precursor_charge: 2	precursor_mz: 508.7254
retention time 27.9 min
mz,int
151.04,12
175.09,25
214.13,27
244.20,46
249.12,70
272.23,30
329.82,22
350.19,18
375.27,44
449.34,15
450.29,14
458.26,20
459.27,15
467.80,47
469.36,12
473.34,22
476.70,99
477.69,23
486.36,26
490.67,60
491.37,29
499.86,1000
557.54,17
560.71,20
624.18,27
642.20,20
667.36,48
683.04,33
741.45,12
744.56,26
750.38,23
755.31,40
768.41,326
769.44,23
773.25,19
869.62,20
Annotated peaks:
y2 +PK 244.20
y3 +M 375.27
y5 +YE 667.36
y6 +T 768.41
y7²⁺ +M[+15.9949] 458.26
b2 +TM[+15.9949] 249.12
b3 +T 350.19
y4-H2O 486.36
y6-H2O 750.38
b5-H2O 624.18
b6-H2O 755.31
p-H2O²⁺ 499.86
y6 M+1 769.44
Proposed peptide: TM[+15.9949]TYEMPK - 0.99
Elemental formula: C43H69N9O15S2
Monoisotopic mass: 1015.4355 Da
Mass error: +0.8 ppm
Intensity explained: 73%
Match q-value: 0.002
Measured neutral mass: 1015.436 Da
Order taken from the database: Y4-E5, P7-K8

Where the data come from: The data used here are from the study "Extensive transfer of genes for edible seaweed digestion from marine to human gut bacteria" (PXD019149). The sample was prepared from Bacteroides thetaiotaomicron. Bacteroides thetaiotaomicron strain 3731 was grown on seaweed-derived carrageenan or galactose as the sole carbon source, in triplicate. Soluble, secreted and membrane proteomes were enriched and analysed by LC-MS/MS to find proteins used in seaweed polysaccharide degradation. Sample details: strain: 3731. The peptides come from proteins digested with trypsin. Fragmentation was carried out by CID, with LTQ Orbitrap Classic as the instrument. Fragments were measured at unit resolution, so match them within 0.5 m/z.